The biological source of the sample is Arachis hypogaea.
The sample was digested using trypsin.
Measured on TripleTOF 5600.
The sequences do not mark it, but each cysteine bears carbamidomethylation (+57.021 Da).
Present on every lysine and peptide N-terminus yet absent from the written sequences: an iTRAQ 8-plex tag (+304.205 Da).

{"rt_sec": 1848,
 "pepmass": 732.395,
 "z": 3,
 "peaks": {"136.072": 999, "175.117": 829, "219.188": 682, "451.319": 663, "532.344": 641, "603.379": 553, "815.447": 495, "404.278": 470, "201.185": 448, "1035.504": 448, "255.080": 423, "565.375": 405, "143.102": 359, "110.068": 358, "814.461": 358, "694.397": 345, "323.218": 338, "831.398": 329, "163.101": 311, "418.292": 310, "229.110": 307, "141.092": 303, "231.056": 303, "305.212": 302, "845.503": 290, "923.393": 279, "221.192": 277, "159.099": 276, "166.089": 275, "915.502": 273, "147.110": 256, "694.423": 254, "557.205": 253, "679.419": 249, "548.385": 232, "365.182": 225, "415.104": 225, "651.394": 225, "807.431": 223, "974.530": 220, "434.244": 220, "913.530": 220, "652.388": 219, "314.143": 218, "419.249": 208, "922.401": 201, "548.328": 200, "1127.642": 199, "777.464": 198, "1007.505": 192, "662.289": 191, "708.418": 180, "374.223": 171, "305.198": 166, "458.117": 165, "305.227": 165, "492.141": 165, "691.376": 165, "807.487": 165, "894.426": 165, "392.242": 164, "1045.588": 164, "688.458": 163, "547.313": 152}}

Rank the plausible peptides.
1. VQALEEANNDLENK [99%]

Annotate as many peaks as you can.
305.212: intact tag
404.278: b1+
451.319: y1+
532.344: b2+
548.328: y2-NH3+
603.379: b3+
694.397: y3+
807.487: y4+
845.503: b5+
974.530: b6+
1045.588: b7+